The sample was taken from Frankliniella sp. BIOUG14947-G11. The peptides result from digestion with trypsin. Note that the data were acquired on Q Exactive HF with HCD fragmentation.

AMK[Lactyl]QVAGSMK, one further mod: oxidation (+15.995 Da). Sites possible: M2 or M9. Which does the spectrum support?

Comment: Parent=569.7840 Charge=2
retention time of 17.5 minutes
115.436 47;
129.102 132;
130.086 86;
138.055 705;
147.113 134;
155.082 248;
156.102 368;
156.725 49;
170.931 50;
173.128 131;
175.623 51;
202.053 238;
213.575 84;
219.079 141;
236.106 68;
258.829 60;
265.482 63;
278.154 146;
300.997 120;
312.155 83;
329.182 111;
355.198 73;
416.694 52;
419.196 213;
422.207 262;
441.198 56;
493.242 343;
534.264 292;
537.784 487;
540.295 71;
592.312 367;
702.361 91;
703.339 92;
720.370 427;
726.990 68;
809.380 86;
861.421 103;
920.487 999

The site turns out to be M2: AM[Oxidation]K[Lactyl]QVAGSMK. When tested against y6 at 592.312, y7 at 720.370 and y8 at 920.487, the placement at M2 holds and the placement at M9 does not.

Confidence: fairly confident
Interpreted peaks:
| m/z | ion |
|---|---|
| 920.487 | y8 |
| 537.784 | parent-CH4SO++ |
| 720.370 | y7 |
| 592.312 | y6 |
| 493.242 | y5 |
| 534.264 | y9++ |
| 422.207 | y4 |
| 155.082 | b2-CH4SO |
| 419.196 | b3 |
| 278.154 | y2 |
| 219.079 | b2 |
| 147.113 | y1 |
| 129.102 | y1-H2O |
| 329.182 | internal K[Lactyl]Q |
| 861.421 | b8 |
| 703.339 | y7-NH3 |
| 702.361 | y7-H2O |
| 130.086 | y1-NH3 |
| 355.198 | b3-CH4SO |